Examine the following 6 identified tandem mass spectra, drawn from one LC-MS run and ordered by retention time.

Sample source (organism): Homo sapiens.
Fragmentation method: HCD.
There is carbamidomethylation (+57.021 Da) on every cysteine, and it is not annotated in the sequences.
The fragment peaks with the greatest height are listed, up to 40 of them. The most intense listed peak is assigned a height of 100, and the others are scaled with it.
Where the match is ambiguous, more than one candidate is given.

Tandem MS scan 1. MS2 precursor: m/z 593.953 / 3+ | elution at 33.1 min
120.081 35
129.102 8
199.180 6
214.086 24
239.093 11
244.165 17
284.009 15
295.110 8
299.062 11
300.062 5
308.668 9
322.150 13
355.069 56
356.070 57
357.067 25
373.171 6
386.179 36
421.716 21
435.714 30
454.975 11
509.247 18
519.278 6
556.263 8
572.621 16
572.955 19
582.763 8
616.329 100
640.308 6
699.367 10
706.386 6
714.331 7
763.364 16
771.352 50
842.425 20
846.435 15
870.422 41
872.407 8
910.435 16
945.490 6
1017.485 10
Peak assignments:
  244.165 y2+ +PK
  519.278 y5+ +STS
  616.329 y6+ +P
  308.668 y6++
  763.364 y7+ +M(+15.99)
  910.435 y8+ +F
  556.263 b4+
  322.150 b5++ +S
  714.331 b6+ +A
  771.352 b7+ +G
  386.179 b7++
  870.422 b8+ +V
  435.714 b8++
  1017.485 b9+ +F
  509.247 b9++
  582.763 b10++ +M(+15.99)
  129.102 y1-H2O+
  699.367 y7-CH4SO+
  846.435 y8-CH4SO+
  842.425 a8+
  572.621 p-CH4SO+++
  295.110 FM(+15.99) internal
  373.171 PSTS internal
  120.081 immonium F
  572.955 p-CH4SO+++ isotope
Match: FRHDSAGVFM(+15.99)PSTSPK
Reliability: very strong, 99%

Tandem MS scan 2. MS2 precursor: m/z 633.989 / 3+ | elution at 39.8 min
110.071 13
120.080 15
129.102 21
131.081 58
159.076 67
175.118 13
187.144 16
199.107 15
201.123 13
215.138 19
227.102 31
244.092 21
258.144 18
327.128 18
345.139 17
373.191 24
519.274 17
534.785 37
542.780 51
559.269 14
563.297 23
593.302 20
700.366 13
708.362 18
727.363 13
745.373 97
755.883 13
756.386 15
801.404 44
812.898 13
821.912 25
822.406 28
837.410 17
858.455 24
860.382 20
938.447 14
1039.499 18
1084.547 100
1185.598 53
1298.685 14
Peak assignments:
  519.274 y4+
  745.373 y6+ +PE
  373.191 y6++
  858.455 y7+ +L
  1084.547 y9+ +PE
  542.780 y9++
  1185.598 y10+ +T
  593.302 y10++
  1298.685 y11+ +I
  700.366 y12++ +T
  821.912 y14++ +DQ
  159.076 b2+ +SA
  258.144 b3+ +V
  129.102 y1-H2O+
  727.363 y6-H2O+
  755.883 y13-NH3++
  812.898 y14-H2O++
  131.081 a2+
  187.144 TI-CO internal
  199.107 TP internal
  215.138 TI internal
  227.102 PE internal
  244.092 DQ internal
  327.128 DQT-H2O internal
  345.139 DQT internal
  756.386 y13-NH3++ isotope
  822.406 y14++ isotope
Match: SAVDQTITPELPEEKDK
Reliability: very strong, 99%

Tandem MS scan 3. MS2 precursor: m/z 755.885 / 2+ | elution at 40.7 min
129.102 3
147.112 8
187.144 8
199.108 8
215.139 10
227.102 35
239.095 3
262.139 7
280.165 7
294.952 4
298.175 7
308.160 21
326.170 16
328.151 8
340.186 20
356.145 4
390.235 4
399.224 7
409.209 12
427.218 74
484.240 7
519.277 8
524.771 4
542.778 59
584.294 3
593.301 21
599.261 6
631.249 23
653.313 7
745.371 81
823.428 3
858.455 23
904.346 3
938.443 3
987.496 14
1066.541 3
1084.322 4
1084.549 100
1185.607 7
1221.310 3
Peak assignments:
  147.112 y1+ +K
  262.139 y2+ +D
  390.235 y3+ +K
  519.277 y4+ +E
  745.371 y6+ +PE
  858.455 y7+ +L
  987.496 y8+ +E
  1084.549 y9+ +P
  542.778 y9++
  1185.607 y10+ +T
  593.301 y10++
  326.170 b3+ +(-17.03)-QTI
  427.218 b4+ +T
  653.313 b6+ +PE
  129.102 y1-H2O+
  1066.541 y9-H2O+
  584.294 y10-H2O++
  308.160 b3-H2O+
  409.209 b4-H2O+
  298.175 a3+
  399.224 a4+
  187.144 TI-CO internal
  199.108 TP internal
  215.139 TI internal
  227.102 PE internal
  328.151 TPE internal
  340.186 PEL internal
  356.145 PEE internal
  484.240 PEEK internal
Match: (-17.03)-QTITPELPEEKDK
Reliability: very strong, 99%

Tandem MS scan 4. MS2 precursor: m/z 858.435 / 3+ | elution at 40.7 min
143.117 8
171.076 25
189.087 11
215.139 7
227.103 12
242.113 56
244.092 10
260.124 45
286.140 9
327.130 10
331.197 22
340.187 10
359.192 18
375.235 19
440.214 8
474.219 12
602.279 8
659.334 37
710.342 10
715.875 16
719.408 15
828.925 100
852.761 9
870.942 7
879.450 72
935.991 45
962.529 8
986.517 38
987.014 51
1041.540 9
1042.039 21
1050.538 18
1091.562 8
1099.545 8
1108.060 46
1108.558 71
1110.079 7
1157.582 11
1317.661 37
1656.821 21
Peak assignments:
  375.235 y3+ +SLR
  719.408 y6+ +KTD
  962.529 y8+ +KD
  1091.562 y9+ +E
  1317.661 y11+ +PE
  659.334 y11++
  715.875 y12++ +L
  1656.821 y14+ +PE
  828.925 y14++
  879.450 y15++ +T
  935.991 y16++ +I
  986.517 y17++ +T
  1050.538 y18++ +Q
  1108.060 y19++ +D
  1157.582 y20++ +V
  189.087 b2+ +TS
  260.124 b3+ +A
  359.192 b4+ +V
  474.219 b5+ +D
  602.279 b6+ +Q
  870.942 y15-NH3++
  1041.540 y18-H2O++
  1042.039 y18-NH3++
  1099.545 y19-NH3++
  171.076 b2-H2O+
  242.113 b3-H2O+
  331.197 a4+
  852.761 p-NH3+++
  215.139 TI internal
  227.103 PE internal
  244.092 DQ internal
  286.140 AVD internal
  340.187 PEL internal
  987.014 y17++ isotope
  1108.558 y19++ isotope
Match: TSAVDQTITPELPEEKDKTDSLR
Reliability: very strong, 99%

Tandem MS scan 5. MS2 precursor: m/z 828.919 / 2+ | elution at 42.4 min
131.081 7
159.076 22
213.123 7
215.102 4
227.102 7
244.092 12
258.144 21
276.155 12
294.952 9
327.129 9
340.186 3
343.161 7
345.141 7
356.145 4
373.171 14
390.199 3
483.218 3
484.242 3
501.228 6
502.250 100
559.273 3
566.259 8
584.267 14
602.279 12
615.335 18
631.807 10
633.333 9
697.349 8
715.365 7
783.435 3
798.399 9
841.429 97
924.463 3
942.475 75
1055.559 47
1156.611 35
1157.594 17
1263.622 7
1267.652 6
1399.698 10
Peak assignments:
  276.155 y2+ +EK
  502.250 y4+ +PE
  615.335 y5+ +L
  841.429 y7+ +PE
  942.475 y8+ +T
  1055.559 y9+ +I
  1156.611 y10+ +T
  1399.698 y12+ +DQ
  159.076 b2+ +SA
  258.144 b3+ +V
  373.171 b4+ +D
  501.228 b5+ +Q
  602.279 b6+ +T
  715.365 b7+ +I
  484.242 y4-H2O+
  924.463 y8-H2O+
  1267.652 y11-NH3+
  483.218 b5-H2O+
  584.267 b6-H2O+
  697.349 b7-H2O+
  798.399 b8-H2O+
  131.081 a2+
  215.102 VD internal
  227.102 PE internal
  244.092 DQ internal
  327.129 DQT-H2O internal
  340.186 PEL internal
  343.161 VDQ internal
  345.141 DQT internal
  356.145 PEE internal
Match: SAVDQTITPELPEEK
Reliability: very strong, 99%

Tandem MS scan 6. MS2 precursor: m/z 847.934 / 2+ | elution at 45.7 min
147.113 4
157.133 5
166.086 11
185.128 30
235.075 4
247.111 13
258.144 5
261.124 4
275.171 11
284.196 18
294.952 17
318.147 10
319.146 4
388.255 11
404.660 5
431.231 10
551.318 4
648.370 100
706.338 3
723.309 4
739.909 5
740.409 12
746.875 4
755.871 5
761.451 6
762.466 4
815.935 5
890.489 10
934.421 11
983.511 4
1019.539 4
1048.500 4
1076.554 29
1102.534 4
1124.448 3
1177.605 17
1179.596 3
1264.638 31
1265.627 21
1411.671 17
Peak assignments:
  147.113 y1+ +K
  275.171 y2+ +Q
  388.255 y3+ +L
  551.318 y4+ +Y
  648.370 y5+ +P
  761.451 y6+ +I
  890.489 y7+ +E
  1019.539 y8+ +E
  1076.554 y9+ +G
  1177.605 y10+ +T
  1264.638 y11+ +S
  1411.671 y12+ +M(+15.99)
  706.338 y12++
  755.871 y13++ +V
  185.128 b2+ +IA
  284.196 b3+ +V
  431.231 b4+ +M(+15.99)
  934.421 b9+
  258.144 y2-NH3+
  746.875 y13-H2O++
  157.133 a2+
  815.935 p-CH4SO++
  235.075 M(+15.99)S internal
  247.111 VM(+15.99) internal
  261.124 PY internal
  318.147 AVM(+15.99) internal
Match: IAVM(+15.99)STGEEIPYLQK
Reliability: very strong, 99%